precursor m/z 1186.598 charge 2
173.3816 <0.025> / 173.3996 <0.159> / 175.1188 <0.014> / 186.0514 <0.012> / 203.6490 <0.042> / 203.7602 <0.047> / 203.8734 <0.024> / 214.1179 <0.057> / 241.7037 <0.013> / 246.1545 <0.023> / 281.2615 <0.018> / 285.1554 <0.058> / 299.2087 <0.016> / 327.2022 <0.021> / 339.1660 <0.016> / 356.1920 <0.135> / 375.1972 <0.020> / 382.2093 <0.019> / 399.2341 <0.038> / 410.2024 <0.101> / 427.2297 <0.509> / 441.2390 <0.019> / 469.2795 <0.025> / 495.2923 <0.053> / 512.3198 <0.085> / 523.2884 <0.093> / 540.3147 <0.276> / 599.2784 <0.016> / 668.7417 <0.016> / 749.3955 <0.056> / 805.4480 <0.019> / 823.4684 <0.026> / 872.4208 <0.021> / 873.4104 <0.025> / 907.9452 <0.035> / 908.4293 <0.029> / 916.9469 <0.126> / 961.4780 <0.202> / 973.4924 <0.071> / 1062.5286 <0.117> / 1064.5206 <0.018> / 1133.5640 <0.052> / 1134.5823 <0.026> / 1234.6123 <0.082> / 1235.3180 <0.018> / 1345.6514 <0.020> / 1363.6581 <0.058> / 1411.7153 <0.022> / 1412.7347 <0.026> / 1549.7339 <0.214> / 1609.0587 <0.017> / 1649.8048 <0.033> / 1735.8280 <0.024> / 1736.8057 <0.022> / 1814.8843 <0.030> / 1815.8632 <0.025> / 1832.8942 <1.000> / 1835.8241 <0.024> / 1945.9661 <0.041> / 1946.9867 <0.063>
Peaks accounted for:
175.1188,y1 +R
246.1545,y2 +A
375.1972,y3 +E
749.3955,y6 +QFV
961.4780,y8 +PD
1062.5286,y9 +T
1133.5640,y10 +A
1234.6123,y11 +T
1363.6581,y12 +E
1549.7339,y13 +W
1735.8280,y15 +SV
1832.8942,y16 +P
916.9469,y16^2+
1945.9661,y17 +I
973.4924,y17^2+
214.1179,b2 +NV
285.1554,b3 +A
356.1920,b4 +A
427.2297,b5 +A
540.3147,b6 +I
823.4684,b9 +PSV
1411.7153,b14
1345.6514,y12-18
1814.8843,y16-18
1815.8632,y16-17
907.9452,y16-18^2+
908.4293,y16-17^2+
339.1660,b4-17
410.2024,b5-17
523.2884,b6-17
805.4480,b9-18
399.2341,a5
512.3198,a6
327.2022,internal AAAI
Sequence: NVAAAIPSVWETATPDQFVEAR (99%)
PTMs: none
Chemical formula: C106H162N28O34
Calculated mass: 2371.1808 Da
Bond coverage: 16 of 21
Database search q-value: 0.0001
Protein match: Uncharacterized protein (FEAC_23570, A0A0D8FRH0)
Organism: Ferrimicrobium acidiphilum
Neutral mass: 2371.181 Da
Order not fixed by the main ion series: N1-V2, S8-V9, P15-D16, Q17-V19

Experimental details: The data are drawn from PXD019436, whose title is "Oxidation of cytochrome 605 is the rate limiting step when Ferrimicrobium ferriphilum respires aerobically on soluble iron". Biological source: Ferrimicrobium acidiphilum DSM 19497. The enzyme used for digestion was trypsin. Acquisition: HCD on Orbitrap Fusion.